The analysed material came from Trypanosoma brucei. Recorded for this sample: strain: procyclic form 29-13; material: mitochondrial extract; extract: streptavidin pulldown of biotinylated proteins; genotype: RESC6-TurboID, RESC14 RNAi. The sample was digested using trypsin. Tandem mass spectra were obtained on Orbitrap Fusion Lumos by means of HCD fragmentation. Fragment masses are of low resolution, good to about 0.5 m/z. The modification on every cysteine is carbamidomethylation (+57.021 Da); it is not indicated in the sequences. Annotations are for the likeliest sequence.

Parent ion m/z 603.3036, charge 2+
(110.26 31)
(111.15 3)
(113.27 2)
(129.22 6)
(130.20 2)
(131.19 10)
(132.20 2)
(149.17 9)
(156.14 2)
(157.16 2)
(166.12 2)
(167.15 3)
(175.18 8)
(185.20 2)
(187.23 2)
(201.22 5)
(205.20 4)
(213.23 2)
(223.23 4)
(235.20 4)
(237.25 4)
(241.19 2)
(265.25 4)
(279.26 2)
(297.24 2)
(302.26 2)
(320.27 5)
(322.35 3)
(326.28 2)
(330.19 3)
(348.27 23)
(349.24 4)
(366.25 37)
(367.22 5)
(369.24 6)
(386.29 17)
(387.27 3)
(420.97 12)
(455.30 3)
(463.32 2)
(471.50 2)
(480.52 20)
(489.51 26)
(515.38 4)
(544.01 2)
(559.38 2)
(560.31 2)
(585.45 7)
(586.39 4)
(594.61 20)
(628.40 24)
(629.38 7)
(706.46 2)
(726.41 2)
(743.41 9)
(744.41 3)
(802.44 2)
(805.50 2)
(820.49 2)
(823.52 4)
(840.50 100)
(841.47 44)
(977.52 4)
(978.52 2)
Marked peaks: 175.18: y1 | 386.29: y3 | 515.38: y4 | 628.40: y5 | 743.41: y6 | 840.50: y7 | 420.97: y7++ | 977.52: y8 | 489.51: y8++ | 366.25: b3 | 463.32: b4 | 820.49: b7 | 369.24: y3-NH3 | 726.41: y6-NH3 | 823.52: y7-NH3 | 480.52: y8-H2O++ | 348.27: b3-H2O | 560.31: b5-H2O | 802.44: b7-H2O | 201.22: a2 | 594.61: precursor-H2O++ | 110.26: immonium H | 367.22: b3 13C | 387.27: y3 13C | 629.38: y5 13C | 744.41: y6 13C | 841.47: y7 13C | 978.52: y8 13C
Match: EVHPDLEPNR - very strong
Elemental formula: C51H80N16O18
Precursor error: +7.5 ppm
Protein: Chaperone protein DNAJ, putative (Tb07.15M23.340, Q57Y63)
Location: 103-112
Order not shown by the fragments: E1-V2, P8-N9